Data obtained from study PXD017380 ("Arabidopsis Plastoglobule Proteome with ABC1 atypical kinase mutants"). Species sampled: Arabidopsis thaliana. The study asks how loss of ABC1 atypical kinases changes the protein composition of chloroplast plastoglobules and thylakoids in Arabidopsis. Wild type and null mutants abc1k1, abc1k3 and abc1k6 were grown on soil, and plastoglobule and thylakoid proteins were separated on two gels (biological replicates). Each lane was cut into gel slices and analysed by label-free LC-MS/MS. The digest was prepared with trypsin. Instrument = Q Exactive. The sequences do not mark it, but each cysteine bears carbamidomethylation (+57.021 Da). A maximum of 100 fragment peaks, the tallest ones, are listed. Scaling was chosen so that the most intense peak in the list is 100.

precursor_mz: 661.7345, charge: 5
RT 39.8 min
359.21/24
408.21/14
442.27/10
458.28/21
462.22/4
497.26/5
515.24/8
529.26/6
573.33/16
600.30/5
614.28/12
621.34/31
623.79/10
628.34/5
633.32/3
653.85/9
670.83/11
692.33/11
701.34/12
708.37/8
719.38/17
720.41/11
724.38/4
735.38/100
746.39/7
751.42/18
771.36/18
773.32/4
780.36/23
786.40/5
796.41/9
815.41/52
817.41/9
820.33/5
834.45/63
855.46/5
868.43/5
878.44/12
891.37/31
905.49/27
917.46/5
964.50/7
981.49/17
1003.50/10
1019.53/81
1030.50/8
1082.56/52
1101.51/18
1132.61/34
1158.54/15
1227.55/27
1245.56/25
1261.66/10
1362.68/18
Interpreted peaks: 458.28 = y4, 614.28 = b12-H2O++, 621.34 = y5, 708.37 = y13-H2O++, 735.38 = y6, 771.36 = b15-H2O++, 780.36 = b15++, 820.33 = b7, 834.45 = y7, 891.37 = b8, 905.49 = y8, 1019.53 = y9, 1101.51 = b10, 1132.61 = y10, 1158.54 = b11, 1227.55 = b12-H2O, 1245.56 = b12, 1261.66 = y11
Assignment: SAEYMTHAPLGSLNSVGGVATEINAVNYVSPR
Certainty: 90%
Molecular formula: C143H226N40O48S
Precursor error: +5.1 ppm
Intensity explained: 56%
Backbone bonds with an ion: 14 of 31
Measured neutral mass: 3303.636 Da